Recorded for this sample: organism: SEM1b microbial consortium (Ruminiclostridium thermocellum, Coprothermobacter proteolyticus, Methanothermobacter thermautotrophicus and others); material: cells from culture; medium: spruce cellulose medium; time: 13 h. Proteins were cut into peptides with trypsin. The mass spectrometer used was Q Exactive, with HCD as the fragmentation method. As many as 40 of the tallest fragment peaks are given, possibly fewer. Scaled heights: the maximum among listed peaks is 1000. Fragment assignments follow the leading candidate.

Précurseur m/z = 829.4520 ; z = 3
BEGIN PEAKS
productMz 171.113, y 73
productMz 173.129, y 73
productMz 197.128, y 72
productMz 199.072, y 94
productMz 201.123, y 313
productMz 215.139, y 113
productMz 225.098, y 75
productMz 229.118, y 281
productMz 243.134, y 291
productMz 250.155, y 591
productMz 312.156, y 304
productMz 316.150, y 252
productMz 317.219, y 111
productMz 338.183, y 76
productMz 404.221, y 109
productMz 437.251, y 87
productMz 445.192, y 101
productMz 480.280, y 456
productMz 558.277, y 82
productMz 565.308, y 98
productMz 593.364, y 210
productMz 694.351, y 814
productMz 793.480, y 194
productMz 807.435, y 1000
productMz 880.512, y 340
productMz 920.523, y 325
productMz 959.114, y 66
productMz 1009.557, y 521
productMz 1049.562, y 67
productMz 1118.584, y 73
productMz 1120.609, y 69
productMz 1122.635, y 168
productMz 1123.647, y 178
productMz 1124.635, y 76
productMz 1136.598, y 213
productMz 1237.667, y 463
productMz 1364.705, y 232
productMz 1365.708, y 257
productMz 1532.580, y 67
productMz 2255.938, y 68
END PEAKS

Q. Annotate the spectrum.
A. 317.219: y3+ +AVK, 480.280: y4+ +Y, 593.364: y5+ +I, 793.480: y7+ +SI, 880.512: y8+ +S, 1009.557: y9+ +E, 1122.635: y10+ +I, 1237.667: y11+ +D, 225.098: b2+ +HS, 338.183: b3+ +L, 437.251: b4+ +V, 565.308: b6+ +GA, 694.351: b7+ +E, 807.435: b8+ +I, 404.221: b8++, 920.523: b9+ +L, 1049.562: b10+ +E, 1136.598: b11+ +S, 1364.705: b13+ +LD, 1118.584: b11-H2O+, 171.113: int. AV, 173.129: int. SL-CO, 201.123: int. SL, 215.139: int. EI-CO, 229.118: int. LD, 243.134: int. EI, 316.150: int. SLD, 445.192: int. ESLD, 1123.647: y10+ iso1, 1365.708: b13+ iso1

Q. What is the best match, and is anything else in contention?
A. HSLVGAEILESLDIESSIIYAVK
Match confidence: high

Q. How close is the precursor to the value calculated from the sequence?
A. Using the theoretical m/z of 829.4511, one obtains an error of +1.0 ppm.

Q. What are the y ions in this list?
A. y3, y4, y5, y7, y8, y9, y10 and y11.

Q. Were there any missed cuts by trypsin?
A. No.

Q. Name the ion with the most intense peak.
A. m/z 807.435 = b8+; the first 8 residues (HSLVGAEI), charge 1+.